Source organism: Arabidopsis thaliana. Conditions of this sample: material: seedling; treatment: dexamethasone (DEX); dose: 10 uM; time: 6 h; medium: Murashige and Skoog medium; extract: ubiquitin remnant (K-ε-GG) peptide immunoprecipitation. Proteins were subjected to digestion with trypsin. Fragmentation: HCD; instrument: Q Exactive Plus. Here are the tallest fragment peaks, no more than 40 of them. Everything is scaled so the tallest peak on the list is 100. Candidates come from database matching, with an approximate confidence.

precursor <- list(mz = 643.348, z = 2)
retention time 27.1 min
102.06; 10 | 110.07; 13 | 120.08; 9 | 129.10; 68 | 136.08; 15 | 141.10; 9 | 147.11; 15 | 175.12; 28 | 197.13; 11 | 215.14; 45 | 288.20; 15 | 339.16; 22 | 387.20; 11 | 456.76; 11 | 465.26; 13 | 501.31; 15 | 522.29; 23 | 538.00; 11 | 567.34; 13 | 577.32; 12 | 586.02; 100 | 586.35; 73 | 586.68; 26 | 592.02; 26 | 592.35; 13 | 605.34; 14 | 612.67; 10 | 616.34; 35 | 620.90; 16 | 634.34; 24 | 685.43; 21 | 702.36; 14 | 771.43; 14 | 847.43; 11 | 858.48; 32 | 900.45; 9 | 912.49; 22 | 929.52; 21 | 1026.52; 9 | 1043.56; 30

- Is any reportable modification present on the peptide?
  Yes. Mods: a diglycine remnant of ubiquitin on K5.

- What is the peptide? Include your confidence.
    EINAK[GG]DNVLR	99%

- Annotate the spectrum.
  215.14 is a2, 616.34 is y5, 858.48 is y6, 1043.56 is y8, 175.12 is y1, 634.34 is p-H2O^2, 522.29 is y8^2, 339.16 is b3-H2O, 912.49 is y7-NH3, 929.52 is y7, 288.20 is y2, 501.31 is y4, 465.26 is y7^2, 102.06 is a1, 1026.52 is y8-NH3

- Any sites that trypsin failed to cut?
  Missed sites: 0.

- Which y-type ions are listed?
  y1, y2, y4, y5, y6, y7 and y8.